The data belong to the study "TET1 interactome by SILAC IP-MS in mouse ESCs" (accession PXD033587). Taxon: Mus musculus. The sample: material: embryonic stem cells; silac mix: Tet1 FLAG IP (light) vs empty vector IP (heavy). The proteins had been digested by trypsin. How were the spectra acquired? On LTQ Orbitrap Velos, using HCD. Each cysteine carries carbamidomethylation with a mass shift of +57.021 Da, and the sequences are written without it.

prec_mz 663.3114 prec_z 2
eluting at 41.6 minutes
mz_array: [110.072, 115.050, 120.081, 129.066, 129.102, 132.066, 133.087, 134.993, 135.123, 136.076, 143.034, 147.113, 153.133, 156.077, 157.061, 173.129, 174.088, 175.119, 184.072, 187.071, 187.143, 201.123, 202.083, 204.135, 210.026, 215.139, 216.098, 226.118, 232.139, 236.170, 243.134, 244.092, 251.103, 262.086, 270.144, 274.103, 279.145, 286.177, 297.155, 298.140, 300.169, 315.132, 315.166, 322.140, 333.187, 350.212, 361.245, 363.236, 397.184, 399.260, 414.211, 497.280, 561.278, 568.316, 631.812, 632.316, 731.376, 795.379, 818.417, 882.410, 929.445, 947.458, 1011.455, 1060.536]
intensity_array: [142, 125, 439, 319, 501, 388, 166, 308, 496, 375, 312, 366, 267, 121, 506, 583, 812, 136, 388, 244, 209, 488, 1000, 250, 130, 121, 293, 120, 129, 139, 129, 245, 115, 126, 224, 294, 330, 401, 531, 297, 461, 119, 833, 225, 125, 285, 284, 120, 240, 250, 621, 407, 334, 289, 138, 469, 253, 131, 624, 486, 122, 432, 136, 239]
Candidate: NSLESYAFNM(ox)K(+6) 0.99
Formula: C51[13C]6H86N14O20S
Precursor error: +1.3 ppm
Share of listed intensity explained: 54%
Backbone bonds with an ion: 9 of 10
Protein match: Heat shock cognate 71 kDa protein (Hspa8, P63017)
Position in protein: 540-550
Measured neutral mass: 1324.608 Da
Annotated peaks: y1 +K(+6) = 153.133, y2 +M(ox) = 300.169, y3 +N = 414.211, y4 +F = 561.278, y5 +A = 632.316, y6 +Y = 795.379, y7 +S = 882.410, y8 +E = 1011.455, b2 +NS = 202.083, b3 +L = 315.166, y1-H2O = 135.123, y2-CH4SO = 236.170, y3-CH4SO = 350.212, y3-NH3 = 397.184, y4-CH4SO = 497.280, y5-CH4SO = 568.316, y7-CH4SO = 818.417, y8-CH4SO = 947.458, y9-CH4SO = 1060.536, b2-H2O = 184.072, b3-H2O = 297.155, b3-NH3 = 298.140, a2 = 174.088, internal SYA = 322.140, immonium F = 120.081, immonium Y = 136.076